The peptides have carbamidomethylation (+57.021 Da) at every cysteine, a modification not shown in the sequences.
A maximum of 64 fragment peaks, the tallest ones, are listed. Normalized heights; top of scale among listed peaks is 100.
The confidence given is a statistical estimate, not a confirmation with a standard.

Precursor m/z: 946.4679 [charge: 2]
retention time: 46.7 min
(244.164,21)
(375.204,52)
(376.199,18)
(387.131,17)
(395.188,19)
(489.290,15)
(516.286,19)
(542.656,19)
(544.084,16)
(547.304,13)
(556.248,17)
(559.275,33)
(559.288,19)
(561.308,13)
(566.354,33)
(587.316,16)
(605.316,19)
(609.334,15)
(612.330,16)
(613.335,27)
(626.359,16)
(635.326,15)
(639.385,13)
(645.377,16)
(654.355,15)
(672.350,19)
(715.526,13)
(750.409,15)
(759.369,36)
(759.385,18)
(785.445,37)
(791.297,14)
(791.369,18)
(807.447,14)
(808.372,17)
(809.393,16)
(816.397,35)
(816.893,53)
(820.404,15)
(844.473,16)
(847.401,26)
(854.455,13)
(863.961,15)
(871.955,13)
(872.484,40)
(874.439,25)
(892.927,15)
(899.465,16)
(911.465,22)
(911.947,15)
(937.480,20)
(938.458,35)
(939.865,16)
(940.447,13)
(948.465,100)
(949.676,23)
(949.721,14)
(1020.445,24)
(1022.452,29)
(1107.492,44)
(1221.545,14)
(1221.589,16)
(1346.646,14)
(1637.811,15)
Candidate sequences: {"FLNPSLLSPECSPTTTK": "leaning"}
Interpreted peaks:
375.204 b3
387.131 internal-PEC
547.304 y5
559.288 b5
654.355 b6-H2O
759.385 y14++
785.445 b7
816.397 y15++
816.893 y15++ isotope
872.484 b8
937.480 prec-H2O++
1107.492 y10

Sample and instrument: Conditions of this sample: organism: Macaca fascicularis; material: sperm. The proteins had been digested by trypsin. Which instrument? timsTOF Pro.